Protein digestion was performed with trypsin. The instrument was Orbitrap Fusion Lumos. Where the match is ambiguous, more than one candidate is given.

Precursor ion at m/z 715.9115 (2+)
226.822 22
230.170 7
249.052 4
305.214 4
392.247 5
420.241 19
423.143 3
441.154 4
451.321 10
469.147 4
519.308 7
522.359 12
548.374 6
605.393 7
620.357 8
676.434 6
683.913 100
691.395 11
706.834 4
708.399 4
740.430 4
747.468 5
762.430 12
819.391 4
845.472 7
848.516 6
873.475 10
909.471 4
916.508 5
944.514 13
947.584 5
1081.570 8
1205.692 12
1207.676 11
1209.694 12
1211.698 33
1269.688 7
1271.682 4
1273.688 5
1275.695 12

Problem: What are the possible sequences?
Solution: [TMTpro]-DVTAAM[Oxidation]AK[TMTpro] [high]

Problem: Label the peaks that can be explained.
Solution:
y1 451.321
y2 522.359
y4 740.430
b1 420.241
b2 519.308
b3 620.357
b4 691.395
b5 762.430
b6 909.471
y3-CH4SO 605.393
y4-CH4SO 676.434
y5-CH4SO 747.468
y6-CH4SO 848.516
y7-CH4SO 947.584
b6-CH4SO 845.472
b7-CH4SO 916.508
a1 392.247
precursor-CH4SO 2+ 683.913
whole tag 305.214

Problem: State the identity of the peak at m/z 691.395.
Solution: The ion observed at m/z 691.395 is b4. It represents the first 4 residues (DVTA), charge 1+.

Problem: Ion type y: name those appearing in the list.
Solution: y1, y2 and y4.